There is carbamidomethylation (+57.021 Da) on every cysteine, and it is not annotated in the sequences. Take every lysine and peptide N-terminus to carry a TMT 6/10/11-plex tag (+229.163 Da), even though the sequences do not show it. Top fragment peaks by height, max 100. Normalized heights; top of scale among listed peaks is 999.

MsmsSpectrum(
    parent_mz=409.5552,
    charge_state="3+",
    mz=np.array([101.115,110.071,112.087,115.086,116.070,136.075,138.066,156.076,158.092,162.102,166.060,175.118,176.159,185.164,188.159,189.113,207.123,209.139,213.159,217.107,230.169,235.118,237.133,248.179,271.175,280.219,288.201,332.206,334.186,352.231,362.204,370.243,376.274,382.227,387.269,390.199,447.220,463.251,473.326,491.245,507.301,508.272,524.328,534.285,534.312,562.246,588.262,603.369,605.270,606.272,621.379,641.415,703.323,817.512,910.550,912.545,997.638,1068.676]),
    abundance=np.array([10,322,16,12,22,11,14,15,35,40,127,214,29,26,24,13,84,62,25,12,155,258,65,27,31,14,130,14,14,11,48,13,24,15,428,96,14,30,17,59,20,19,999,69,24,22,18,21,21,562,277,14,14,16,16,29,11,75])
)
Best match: CTDPHVLR
Reliability: secure
Molecular formula: C49[13C]4H88N15[15N]O15S
Mass error: -0.2 ppm
Intensity explained: 83%
Bonds covered: 7 of 7
From protein: Uncharacterized protein (NEMVEDRAFT_v1g85128, A7RKJ9)
Organism: Nematostella vectensis
Neutral mass: 1225.644 Da
Order not shown by the fragments: none
Ions assigned: 110.071: immonium H | 112.087: immonium R-NH3 | 158.092: y1-NH3 | 175.118: y1 | 185.164: int VL-CO | 207.123: int PH-CO | 209.139: int HV-CO | 213.159: int VL | 230.169: intact tag | 235.118: int PH | 237.133: int HV | 271.175: y2-NH3 | 288.201: y2 | 334.186: int PHV | 362.204: a1 | 370.243: y3-NH3 | 387.269: y3 | 390.199: b1 | 463.251: a2 | 491.245: b2 | 507.301: y4-NH3 | 524.328: y4 | 588.262: b3-H2O | 606.272: b3 | 621.379: y5 | 703.323: b4

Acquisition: Species of origin: Nematostella vectensis. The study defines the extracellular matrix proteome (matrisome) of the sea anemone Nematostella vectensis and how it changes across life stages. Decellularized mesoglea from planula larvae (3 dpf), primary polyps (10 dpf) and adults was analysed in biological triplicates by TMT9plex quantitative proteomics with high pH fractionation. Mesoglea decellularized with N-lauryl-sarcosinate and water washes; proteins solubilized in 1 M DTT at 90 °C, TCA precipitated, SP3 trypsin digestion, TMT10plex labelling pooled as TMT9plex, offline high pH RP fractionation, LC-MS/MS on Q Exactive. Recorded for this sample: material: decellularized mesoglea (extracellular matrix). The enzyme used for digestion was trypsin. Which instrument? Q Exactive.